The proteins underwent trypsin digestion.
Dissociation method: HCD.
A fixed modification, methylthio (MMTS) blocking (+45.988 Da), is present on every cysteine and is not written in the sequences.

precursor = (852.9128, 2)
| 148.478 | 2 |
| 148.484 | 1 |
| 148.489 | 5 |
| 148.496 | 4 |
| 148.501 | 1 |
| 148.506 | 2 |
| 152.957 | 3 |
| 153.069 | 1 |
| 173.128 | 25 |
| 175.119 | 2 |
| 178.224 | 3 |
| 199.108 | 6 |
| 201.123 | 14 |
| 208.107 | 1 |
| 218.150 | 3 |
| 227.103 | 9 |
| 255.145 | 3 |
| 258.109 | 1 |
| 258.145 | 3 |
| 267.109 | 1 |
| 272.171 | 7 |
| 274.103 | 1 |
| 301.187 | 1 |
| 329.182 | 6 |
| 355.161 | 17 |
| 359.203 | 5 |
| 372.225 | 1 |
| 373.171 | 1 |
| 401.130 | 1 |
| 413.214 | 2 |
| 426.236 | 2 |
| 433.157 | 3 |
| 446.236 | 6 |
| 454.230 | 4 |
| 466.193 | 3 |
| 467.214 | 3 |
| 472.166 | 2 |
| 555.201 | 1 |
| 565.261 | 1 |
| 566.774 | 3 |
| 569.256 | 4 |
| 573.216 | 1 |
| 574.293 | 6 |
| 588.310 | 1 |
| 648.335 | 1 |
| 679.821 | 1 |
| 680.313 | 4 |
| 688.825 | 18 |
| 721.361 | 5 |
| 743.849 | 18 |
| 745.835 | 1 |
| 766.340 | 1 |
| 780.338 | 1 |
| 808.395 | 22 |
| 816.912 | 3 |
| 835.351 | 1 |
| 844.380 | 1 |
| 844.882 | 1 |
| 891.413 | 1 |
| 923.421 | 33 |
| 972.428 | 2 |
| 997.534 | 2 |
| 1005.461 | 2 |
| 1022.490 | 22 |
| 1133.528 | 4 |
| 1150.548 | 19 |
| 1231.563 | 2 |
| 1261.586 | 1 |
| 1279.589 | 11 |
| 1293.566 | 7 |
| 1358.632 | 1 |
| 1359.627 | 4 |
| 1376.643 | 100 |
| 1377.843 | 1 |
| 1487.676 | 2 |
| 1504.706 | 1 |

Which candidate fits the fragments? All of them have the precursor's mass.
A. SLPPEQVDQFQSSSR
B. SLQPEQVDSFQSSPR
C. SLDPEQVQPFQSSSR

B, sequence SLQPEQVDSFQSSPR.

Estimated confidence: 99%
Peaks accounted for: [(173.128, "a2"), (175.119, "y1"), (199.108, "PE-CO internal"), (201.123, "b2"), (227.103, "PE internal"), (255.145, "y2-NH3"), (258.109, "EQ internal"), (272.171, "y2"), (301.187, "a3"), (329.182, "b3"), (355.161, "QPE internal"), (359.203, "y3"), (426.236, "b4"), (446.236, "y4"), (454.230, "PEQV internal"), (566.774, "y10-H2O^2"), (569.256, "PEQVD internal"), (574.293, "y5"), (679.821, "y12-H2O^2"), (680.313, "y12-NH3^2"), (688.825, "y12^2"), (721.361, "y6"), (743.849, "y13-H2O^2"), (808.395, "y7"), (923.421, "y8"), (1005.461, "y9-NH3"), (1022.490, "y9"), (1133.528, "y10-NH3"), (1150.548, "y10"), (1261.586, "y11-H2O"), (1279.589, "y11"), (1358.632, "y12-H2O"), (1359.627, "y12-NH3"), (1376.643, "y12"), (1487.676, "y13-NH3"), (1504.706, "y13")]